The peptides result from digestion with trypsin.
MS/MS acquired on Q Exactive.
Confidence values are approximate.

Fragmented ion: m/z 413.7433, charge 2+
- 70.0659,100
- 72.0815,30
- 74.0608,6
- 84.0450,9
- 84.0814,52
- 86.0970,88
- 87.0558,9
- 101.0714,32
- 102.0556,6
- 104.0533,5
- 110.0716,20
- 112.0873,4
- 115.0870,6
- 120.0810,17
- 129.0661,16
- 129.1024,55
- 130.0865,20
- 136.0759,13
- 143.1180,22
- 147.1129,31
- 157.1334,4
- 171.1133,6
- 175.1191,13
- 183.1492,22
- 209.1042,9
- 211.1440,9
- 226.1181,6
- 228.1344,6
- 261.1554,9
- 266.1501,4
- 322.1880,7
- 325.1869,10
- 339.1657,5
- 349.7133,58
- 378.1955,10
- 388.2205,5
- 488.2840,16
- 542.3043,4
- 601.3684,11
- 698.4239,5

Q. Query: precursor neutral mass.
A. A neutral mass of 825.472 Da follows from (m/z − 1.00728) × 2.

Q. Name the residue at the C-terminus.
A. Residue: lysine (K).

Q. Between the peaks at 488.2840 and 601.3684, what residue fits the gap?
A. Subtraction gives 113.0844, which matches the residue mass of leucine or isoleucine (L/I) (113.0841).

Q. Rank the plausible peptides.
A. GAPLNINK
How sure: 0.99

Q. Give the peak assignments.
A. 147.11 is y1, 261.16 is y2, 488.28 is y4, 601.37 is y5, 698.42 is y6, 349.71 is y6^2, 129.07 is b2, 226.12 is b3, 129.10 is y1-H2O, 130.09 is y1-NH3, 101.07 is a2, 183.15 is int. PL-CO, 211.14 is int. PL, 228.13 is int. LN, 325.19 is int. PLN, 70.07 is Imm-P, 84.08 is Imm-K-NH3, 86.10 is Imm-L/I, 87.06 is Imm-N

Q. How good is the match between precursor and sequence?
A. The calculated value is m/z 413.7427, and the resulting error is +1.4 ppm.

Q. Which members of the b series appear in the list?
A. b2 and b3.